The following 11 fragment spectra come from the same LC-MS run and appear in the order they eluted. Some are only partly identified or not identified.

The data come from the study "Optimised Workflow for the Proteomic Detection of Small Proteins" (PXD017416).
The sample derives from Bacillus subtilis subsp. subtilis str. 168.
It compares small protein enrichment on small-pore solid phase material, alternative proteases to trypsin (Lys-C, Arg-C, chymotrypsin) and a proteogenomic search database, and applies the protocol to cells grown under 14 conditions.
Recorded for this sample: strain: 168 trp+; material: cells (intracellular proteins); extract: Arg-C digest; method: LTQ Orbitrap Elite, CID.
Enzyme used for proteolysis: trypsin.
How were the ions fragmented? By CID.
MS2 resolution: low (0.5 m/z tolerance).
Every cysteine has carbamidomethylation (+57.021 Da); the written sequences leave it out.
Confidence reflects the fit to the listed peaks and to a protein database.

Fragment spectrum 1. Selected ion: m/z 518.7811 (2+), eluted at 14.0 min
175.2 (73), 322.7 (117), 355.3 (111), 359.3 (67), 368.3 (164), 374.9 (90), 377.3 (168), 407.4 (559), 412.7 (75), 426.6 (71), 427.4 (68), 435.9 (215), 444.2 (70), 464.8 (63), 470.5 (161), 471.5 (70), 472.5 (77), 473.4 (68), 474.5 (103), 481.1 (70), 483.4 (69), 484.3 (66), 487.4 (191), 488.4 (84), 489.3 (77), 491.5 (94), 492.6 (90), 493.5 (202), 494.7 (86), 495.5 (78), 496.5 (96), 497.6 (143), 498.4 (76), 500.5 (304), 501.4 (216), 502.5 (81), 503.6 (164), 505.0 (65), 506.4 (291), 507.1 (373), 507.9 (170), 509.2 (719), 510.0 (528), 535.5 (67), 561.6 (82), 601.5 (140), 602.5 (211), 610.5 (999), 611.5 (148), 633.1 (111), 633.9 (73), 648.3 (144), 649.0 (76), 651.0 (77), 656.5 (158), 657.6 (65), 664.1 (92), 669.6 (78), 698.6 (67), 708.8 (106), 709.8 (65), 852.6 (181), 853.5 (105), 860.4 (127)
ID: no reliable match

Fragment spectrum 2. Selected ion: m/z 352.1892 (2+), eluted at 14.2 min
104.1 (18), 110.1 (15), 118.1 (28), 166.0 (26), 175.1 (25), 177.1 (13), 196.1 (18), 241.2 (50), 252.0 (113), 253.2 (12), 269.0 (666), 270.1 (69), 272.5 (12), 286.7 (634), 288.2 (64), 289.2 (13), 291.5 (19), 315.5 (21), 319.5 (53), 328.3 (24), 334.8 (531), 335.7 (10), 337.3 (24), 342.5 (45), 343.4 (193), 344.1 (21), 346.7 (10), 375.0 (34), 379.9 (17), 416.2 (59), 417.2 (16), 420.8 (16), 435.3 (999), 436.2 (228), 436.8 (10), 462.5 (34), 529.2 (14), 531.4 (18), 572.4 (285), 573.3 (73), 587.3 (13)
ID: none found

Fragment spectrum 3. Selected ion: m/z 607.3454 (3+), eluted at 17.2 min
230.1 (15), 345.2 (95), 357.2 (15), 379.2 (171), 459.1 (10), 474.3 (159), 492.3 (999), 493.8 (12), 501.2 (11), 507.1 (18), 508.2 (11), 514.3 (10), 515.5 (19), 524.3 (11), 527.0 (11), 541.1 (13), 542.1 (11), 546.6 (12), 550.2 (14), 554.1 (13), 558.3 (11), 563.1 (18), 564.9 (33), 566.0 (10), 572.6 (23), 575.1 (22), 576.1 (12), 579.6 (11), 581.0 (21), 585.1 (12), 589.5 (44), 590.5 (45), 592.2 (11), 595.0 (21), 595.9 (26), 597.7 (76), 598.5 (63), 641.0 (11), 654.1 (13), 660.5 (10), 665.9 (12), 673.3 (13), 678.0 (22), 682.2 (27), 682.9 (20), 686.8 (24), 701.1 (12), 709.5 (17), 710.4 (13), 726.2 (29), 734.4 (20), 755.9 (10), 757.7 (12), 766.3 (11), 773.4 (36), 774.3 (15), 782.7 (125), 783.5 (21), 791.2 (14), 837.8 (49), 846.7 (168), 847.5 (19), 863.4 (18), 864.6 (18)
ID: QITLISNGFWGLSKKK
Estimated probability: 0.60
Ion assignments: 345.2: y9-H2O+++ or y9-NH3+++, 564.9: y15+++, 581.0: b10++, 682.9: y12++, 773.4: b14++, 846.7: y15++ or y7+

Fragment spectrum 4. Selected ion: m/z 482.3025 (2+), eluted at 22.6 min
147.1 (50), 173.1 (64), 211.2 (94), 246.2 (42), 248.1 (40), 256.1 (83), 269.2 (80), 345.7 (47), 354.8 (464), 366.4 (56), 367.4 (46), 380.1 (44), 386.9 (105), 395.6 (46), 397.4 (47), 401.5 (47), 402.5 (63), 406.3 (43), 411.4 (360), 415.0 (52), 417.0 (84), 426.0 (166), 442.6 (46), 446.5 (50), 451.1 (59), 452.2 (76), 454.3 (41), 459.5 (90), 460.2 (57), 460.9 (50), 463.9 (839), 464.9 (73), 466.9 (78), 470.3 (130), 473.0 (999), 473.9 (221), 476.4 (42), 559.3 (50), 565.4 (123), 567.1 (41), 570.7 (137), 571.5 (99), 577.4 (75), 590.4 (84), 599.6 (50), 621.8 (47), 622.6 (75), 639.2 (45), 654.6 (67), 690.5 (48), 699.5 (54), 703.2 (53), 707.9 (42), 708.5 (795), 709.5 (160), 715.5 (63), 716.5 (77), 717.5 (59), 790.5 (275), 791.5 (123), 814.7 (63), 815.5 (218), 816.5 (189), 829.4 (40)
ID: no peptide assigned

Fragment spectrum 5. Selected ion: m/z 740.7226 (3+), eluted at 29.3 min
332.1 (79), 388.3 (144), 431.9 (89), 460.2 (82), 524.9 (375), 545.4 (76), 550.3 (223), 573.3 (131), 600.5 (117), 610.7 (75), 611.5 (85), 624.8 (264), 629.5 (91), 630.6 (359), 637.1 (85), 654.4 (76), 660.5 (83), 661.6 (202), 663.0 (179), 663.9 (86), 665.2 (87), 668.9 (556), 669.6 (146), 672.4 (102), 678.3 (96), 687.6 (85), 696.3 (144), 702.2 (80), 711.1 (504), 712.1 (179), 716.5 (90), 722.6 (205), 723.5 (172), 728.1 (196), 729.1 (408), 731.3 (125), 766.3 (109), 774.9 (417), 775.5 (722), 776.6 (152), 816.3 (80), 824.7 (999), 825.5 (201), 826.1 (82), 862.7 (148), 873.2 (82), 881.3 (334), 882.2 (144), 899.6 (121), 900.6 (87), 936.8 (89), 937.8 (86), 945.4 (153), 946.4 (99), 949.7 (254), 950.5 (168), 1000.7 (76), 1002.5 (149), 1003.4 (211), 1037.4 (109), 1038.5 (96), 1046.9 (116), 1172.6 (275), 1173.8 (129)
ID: not identified

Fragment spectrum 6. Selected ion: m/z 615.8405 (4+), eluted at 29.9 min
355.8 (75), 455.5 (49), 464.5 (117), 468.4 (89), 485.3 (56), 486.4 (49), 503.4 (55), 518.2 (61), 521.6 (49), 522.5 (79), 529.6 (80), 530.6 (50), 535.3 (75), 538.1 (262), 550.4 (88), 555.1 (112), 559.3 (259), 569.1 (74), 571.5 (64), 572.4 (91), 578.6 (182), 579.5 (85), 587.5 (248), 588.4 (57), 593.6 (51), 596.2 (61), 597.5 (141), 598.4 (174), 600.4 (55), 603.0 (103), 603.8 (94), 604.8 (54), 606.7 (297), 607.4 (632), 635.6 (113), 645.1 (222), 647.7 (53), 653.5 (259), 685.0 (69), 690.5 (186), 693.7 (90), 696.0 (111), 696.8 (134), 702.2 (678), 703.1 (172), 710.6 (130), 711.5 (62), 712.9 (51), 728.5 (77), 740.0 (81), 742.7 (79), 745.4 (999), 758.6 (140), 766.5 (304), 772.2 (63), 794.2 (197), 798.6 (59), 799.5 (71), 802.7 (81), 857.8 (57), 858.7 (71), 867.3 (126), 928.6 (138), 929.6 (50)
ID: QVFQNEKALNDVLNHPKVPAAK
Estimated probability: 0.95
Calculated mass: 2459.3285 Da
Precursor mass error: +1.8 ppm
Intensity explained: 34%
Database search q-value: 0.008
Ion assignments: 468.4: y5-NH3+ or y13+++, 503.4: b4+, 538.1: y10++, 587.5: y11++, 645.1: y12++, 702.2: y13++, 710.6: y7+, 711.5: y7+ isotope, 745.4: y20+++, 758.6: y14++, 794.2: y15++

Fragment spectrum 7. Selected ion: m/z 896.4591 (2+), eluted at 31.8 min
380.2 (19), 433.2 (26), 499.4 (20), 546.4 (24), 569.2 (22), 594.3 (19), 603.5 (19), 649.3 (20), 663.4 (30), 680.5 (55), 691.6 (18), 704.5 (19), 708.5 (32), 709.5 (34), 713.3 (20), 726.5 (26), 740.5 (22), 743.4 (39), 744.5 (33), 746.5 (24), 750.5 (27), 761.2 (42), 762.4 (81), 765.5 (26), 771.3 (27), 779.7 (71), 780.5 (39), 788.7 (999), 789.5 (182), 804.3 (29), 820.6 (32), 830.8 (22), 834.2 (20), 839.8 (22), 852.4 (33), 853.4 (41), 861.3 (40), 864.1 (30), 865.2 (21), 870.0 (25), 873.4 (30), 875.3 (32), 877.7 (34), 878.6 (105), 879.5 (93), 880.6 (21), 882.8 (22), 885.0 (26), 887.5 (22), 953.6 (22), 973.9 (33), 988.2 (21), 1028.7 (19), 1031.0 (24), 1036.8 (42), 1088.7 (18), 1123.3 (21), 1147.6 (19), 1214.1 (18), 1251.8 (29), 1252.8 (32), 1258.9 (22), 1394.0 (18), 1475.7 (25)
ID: TDPGAVYDKSIVLDGNK
Estimated probability: 0.60
Ion assignments: 433.2: y4+, 546.4: y5+, 740.5: y7-H2O+, 788.7: y15++, 887.5: prec-H2O++, 1147.6: b11+, 1251.8: y11+

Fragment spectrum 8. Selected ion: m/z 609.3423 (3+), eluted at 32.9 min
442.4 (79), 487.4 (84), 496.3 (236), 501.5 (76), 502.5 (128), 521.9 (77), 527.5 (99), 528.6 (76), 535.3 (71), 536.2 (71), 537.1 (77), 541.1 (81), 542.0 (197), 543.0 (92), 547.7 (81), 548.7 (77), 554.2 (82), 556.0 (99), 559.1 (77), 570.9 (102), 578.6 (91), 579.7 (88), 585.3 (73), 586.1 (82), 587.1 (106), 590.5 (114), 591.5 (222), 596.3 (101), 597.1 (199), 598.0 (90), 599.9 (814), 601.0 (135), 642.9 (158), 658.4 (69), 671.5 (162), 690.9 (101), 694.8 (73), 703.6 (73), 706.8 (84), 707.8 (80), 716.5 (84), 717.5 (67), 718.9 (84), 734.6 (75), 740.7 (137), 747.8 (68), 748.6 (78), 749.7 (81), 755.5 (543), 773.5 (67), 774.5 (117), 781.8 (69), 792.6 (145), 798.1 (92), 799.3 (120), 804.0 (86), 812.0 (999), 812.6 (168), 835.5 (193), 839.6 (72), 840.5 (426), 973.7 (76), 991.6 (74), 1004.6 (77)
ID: unassigned

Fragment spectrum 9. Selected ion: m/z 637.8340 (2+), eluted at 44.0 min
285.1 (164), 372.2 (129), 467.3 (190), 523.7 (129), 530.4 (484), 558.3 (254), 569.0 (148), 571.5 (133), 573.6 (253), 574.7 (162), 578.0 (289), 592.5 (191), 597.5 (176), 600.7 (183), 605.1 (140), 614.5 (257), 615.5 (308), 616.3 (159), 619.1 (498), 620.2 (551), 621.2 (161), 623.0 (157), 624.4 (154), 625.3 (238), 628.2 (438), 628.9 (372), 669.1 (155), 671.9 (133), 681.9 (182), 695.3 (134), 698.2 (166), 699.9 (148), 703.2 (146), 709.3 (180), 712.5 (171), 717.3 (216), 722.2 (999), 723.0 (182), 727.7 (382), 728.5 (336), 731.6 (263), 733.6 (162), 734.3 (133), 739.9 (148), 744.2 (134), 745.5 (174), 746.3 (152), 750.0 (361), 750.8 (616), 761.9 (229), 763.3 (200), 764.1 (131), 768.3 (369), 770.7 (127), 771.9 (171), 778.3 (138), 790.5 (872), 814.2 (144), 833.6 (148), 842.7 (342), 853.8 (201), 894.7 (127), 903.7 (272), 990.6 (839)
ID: no peptide assigned

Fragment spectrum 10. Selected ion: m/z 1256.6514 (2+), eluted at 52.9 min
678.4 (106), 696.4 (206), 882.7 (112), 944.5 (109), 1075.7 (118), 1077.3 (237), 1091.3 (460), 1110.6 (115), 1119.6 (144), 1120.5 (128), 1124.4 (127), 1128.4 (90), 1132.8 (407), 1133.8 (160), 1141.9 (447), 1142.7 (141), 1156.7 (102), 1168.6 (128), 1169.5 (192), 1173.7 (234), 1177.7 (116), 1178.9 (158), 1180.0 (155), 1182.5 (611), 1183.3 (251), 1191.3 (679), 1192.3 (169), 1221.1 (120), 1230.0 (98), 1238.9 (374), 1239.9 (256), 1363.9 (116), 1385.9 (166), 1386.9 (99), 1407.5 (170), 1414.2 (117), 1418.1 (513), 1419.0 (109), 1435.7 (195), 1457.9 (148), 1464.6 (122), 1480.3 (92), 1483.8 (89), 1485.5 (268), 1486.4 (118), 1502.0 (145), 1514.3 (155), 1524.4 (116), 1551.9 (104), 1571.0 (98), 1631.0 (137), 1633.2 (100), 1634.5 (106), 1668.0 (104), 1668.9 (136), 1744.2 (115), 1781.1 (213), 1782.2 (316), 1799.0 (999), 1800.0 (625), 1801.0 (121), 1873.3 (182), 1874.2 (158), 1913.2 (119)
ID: none found

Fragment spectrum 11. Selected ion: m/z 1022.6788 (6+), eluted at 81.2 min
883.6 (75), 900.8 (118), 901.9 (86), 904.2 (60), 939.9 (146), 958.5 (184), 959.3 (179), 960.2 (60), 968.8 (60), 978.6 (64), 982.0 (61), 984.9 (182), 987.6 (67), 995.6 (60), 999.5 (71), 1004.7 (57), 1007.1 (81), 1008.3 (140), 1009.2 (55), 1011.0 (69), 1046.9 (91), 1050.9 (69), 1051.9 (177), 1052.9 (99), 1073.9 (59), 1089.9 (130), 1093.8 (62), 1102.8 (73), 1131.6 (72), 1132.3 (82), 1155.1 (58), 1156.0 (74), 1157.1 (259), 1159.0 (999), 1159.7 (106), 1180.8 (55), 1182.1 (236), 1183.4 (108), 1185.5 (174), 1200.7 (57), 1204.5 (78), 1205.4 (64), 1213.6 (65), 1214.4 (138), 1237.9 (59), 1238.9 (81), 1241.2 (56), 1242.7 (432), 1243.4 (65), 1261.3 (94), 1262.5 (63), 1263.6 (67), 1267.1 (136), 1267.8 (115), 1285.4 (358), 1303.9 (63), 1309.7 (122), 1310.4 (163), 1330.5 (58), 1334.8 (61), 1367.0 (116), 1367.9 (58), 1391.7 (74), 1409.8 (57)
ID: no reliable match